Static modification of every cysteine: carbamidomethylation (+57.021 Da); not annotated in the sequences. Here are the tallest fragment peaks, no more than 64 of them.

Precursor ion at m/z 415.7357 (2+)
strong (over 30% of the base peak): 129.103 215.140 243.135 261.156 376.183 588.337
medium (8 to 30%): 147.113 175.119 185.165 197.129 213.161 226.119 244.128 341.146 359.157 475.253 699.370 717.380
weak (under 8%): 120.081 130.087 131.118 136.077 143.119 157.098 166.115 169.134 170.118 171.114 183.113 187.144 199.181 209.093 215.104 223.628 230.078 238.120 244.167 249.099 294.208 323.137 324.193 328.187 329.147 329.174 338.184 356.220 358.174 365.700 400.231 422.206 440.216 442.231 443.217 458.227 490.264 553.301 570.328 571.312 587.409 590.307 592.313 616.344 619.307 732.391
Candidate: LELVDNK, confident
Modifications: none | Calculated monoisotopic mass: 829.4545 Da | Error: +2.8 ppm | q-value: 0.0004 | Observed mass: 829.457 Da
Ions assigned: 129.103 -> y1-H2O, 130.087 -> y1-NH3, 147.113 -> y1, 185.165 -> internal LV-CO, 213.161 -> internal LV, 215.104 -> internal VD, 215.140 -> a2, 230.078 -> internal DN, 243.135 -> b2, 244.128 -> y2-NH3, 261.156 -> y2, 328.187 -> internal LVD, 329.147 -> internal VDN, 356.220 -> b3, 358.174 -> y3-H2O, 359.157 -> y3-NH3, 376.183 -> y3, 442.231 -> internal LVDN, 458.227 -> y4-NH3, 475.253 -> y4, 570.328 -> y5-H2O, 571.312 -> y5-NH3, 588.337 -> y5, 699.370 -> y6-H2O, 717.380 -> y6

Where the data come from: In terms of species, the sample is from Homo sapiens. Recorded for this sample: strain: A375 melanoma cell line; material: cells; extract: streptavidin enrichment of biotinylated proteins. Digestion enzyme: trypsin. MS2 spectra: HCD, acquired on Q Exactive.